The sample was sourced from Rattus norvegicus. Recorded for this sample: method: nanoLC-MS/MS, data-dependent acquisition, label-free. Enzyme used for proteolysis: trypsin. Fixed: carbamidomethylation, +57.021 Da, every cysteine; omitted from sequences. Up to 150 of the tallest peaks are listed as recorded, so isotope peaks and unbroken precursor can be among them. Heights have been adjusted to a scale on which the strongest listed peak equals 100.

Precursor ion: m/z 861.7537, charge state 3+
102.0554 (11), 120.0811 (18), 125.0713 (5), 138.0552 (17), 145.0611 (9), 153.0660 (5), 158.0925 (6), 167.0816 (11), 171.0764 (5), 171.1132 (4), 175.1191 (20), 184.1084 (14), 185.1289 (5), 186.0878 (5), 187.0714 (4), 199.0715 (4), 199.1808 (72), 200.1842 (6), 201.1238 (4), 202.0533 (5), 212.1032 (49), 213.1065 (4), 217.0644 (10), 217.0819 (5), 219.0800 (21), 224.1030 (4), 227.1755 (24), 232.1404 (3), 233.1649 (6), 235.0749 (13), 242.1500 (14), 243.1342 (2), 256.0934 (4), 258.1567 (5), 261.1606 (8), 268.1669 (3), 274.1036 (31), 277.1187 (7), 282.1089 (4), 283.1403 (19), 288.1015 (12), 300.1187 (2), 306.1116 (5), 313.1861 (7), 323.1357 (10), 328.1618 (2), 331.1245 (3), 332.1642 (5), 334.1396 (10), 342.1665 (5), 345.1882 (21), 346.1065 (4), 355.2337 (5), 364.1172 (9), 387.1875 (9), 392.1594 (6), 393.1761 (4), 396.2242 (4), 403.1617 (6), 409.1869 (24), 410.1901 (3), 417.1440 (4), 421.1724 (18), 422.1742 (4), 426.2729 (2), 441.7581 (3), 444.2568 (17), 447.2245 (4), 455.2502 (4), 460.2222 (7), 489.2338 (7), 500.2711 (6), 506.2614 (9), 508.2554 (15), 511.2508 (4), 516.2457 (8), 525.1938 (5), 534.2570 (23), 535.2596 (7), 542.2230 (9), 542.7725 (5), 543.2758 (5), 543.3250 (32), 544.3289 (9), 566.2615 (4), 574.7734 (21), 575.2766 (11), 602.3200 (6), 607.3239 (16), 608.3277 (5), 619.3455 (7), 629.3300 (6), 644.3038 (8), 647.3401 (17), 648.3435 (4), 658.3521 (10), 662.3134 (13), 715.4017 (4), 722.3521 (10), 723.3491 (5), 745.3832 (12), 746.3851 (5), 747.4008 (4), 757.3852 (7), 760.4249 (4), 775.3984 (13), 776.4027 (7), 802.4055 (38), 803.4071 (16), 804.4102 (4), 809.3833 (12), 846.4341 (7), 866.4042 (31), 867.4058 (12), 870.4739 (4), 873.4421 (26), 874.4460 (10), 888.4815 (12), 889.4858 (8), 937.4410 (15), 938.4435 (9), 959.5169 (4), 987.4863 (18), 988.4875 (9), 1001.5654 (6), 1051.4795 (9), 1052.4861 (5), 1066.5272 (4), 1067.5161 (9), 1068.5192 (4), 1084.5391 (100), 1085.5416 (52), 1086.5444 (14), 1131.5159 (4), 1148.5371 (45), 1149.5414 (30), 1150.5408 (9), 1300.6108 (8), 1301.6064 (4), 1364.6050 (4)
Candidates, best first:
  LISGEFIGALAM[Oxidation]SEPNAGSDVVSM[Oxidation]R | confident
PTMs: oxidation on M12 and oxidation on M24; Molecular formula: C109H179N29O39S2; Monoisotopic mass: 2582.2356 Da; Mass error: +1.4 ppm; Bond coverage: 17 of 24; Protein match: Isovaleryl-CoA dehydrogenase, mitochondrial (Ivd, P12007); Residues: 154-178; Species: Rattus norvegicus; Neutral mass: 2582.239 Da
Interpreted peaks:
1084.5391  y_11-CH4SO+
199.1808  a_2+
1085.5416  y_11-CH4SO+ isotope
1148.5371  y_11+
802.4055  y_8-CH4SO+
543.3250  y_5-CH4SO+
866.4042  y_8+
274.1036  int(SGE)
1149.5414  y_11+ isotope
873.4421  y_9-CH4SO+
409.1869  y_3+
227.1755  b_2+
345.1882  y_3-CH4SO+
574.7734  y_11++
175.1191  y_1+
283.1403  int(PNA)
421.1724  int(SGEF)
120.0811  imm(F)
987.4863  y_10-CH4SO+
647.3401  b_6+
444.2568  y_4-CH4SO+
607.3239  y_5+
803.4071  y_8-CH4SO+ isotope
937.4410  y_9+
508.2554  y_4+
1086.5444  y_11-CH4SO+ 2nd isotope
242.1500  int(IGA)
288.1015  int(AM[Oxidation]S-H2O)
888.4815  b_9+
745.3832  y_7-CH4SO+
867.4058  y_8+ isotope
809.3833  y_7+
102.0554  imm(E)
575.2766  y_11++ isotope
874.4460  y_9-CH4SO+ isotope
334.1396  int(GEF)
658.3521  y_6-CH4SO+
722.3521  y_6+
938.4435  y_9+ isotope
544.3289  y_5-CH4SO+ isotope
1051.4795  y_10+
387.1875  int(ISGE)
1150.5408  y_11+ 2nd isotope
542.2230  int(PNAGSD)
988.4875  y_10-CH4SO+ isotope
364.1172  int(M[Oxidation]SE)
1300.6108  y_13-CH4SO+
889.4858  b_9+ isotope
619.3455  a_6+
313.1861  int(GALA)
460.2222  y_9-H2O++
392.1594  y_3-NH3+
200.1842  a_2+ isotope
629.3300  b_6-H2O+
158.0925  y_1-NH3+
500.2711  b_5+
1001.5654  b_10+
1052.4861  y_10+ isotope
542.7725  y_11-CH4SO++
746.3851  y_7-CH4SO+ isotope
543.2758  y_11-CH4SO++ isotope
153.0660  y_2-NH3++
332.1642  int(LAM[Oxidation])
723.3491  y_6+ isotope
355.2337  int(IGAL)
608.3277  y_5+ isotope
258.1567  y_2-CH4SO+
306.1116  int(AM[Oxidation]S)
804.4102  y_8-CH4SO+ 2nd isotope
566.2615  y_11-NH3++
1131.5159  y_11-NH3+
1364.6050  y_13+
422.1742  int(SGEF) isotope
648.3435  b_6+ isotope
256.0934  int(SGE-H2O)
1301.6064  y_13-CH4SO+ isotope
346.1065  int(M[Oxidation]SE-H2O)
760.4249  b_7+
447.2245  int(GEFI)
870.4739  b_9-H2O+
331.1245  int(AGSD)
410.1901  y_3+ isotope